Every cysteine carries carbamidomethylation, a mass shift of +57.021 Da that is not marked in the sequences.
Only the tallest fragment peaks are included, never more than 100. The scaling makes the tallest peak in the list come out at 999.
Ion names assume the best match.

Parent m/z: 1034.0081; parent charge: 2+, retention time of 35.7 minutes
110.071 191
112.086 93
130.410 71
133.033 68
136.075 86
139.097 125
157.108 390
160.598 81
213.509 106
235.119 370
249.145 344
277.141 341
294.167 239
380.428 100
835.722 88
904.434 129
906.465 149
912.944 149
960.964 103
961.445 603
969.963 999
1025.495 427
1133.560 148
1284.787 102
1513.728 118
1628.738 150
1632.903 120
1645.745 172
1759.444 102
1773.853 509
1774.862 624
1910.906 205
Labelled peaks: {"immonium H": 110.071, "immonium R-NH3": 112.086, "immonium Y": 136.075, "b2-NH3": 277.141, "b2": 294.167, "b15++": 960.964, "prec-NH3++": 1025.495, "y12": 1513.728, "y14": 1773.853, "y14 isotope": 1774.862, "y15": 1910.906}
Peptide call: RHPYFYAPELLYYANK and a sodium ion in place of a proton (+21.982 Da), position not fixed by the fragments 40%
Observed mass: 2066.002 Da

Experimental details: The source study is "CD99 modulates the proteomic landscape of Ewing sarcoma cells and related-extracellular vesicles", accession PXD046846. Species sampled: Homo sapiens. The study asks how silencing of the surface molecule CD99 changes the proteome of Ewing sarcoma cells and their extracellular vesicles. Stable CD99-silenced (shRNA) and scrambled-control TC-71 cells were compared by label-free proteomics. This deposit holds the vesicle runs: two variants, each with two biological replicates injected twice. Vesicles precipitated from 24 h conditioned medium (vesicle-depleted serum) with ExoQuick-TC, desalted, RIPA lysis, acetone precipitation, reduction/alkylation, trypsin digestion; C18 UHPLC, Q Exactive Plus, positive mode, data-dependent top 10 HCD, label-free MaxQuant quantification. Sample details: strain: TC-71; material: extracellular vesicles from cell culture medium; health: Ewing sarcoma; medium: IMDM with 10% vesicle-depleted fetal bovine serum; time: 24 h conditioning; extract: RIPA lysate, tryptic digest. Proteolytic enzyme: trypsin.